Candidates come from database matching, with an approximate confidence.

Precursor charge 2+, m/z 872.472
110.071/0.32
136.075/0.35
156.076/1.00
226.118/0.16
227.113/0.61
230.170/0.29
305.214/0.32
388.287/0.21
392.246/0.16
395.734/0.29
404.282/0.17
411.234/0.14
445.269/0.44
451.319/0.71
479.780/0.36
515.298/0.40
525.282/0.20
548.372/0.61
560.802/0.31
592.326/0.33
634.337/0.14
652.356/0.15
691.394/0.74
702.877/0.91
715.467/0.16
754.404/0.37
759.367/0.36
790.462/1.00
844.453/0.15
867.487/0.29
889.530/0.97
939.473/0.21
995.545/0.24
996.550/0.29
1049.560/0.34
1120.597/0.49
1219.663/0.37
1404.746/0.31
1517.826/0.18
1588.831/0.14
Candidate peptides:
* [+304.2071]-GTEVVVC[+57.0215]AVNALAH, 0.99
Modifications: a TMTpro tag on the N-terminus and carbamidomethylation on C7
Calculated monoisotopic mass: 1742.9310 Da
Intensity explained: 51%
Cleavages seen: 11 of 13
Neutral mass: 1742.929 Da
Residues the ladder does not order: G1-E3
Peak labels:
y1: 156.076
y2: 227.113
y4: 411.234
y5: 525.282
b3: 592.326
b4: 691.394
b5: 790.462
b6: 889.530
b7: 1049.560
b8: 1120.597
b9: 1219.663
b11: 1404.746
b12: 1517.826
b2-18: 445.269
H immonium: 110.071
cleaved tag: 305.214

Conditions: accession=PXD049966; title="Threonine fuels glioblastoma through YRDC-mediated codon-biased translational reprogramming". Species sampled: Homo sapiens. The study asks how threonine and the tRNA t6A-modifying enzyme YRDC support elevated translation in glioblastoma stem cells. Proteomes of patient-derived glioblastoma stem cells grown in control or threonine-altered medium were compared using multiplexed TMTpro labelling. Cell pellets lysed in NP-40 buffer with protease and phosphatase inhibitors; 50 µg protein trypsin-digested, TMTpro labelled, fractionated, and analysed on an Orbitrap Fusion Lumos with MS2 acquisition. Sample conditions: strain: GSC456; material: glioblastoma stem cells; health: glioblastoma; fraction: 04. The digest was prepared with trypsin. Fragmentation by HCD; spectra measured on Orbitrap Fusion Lumos.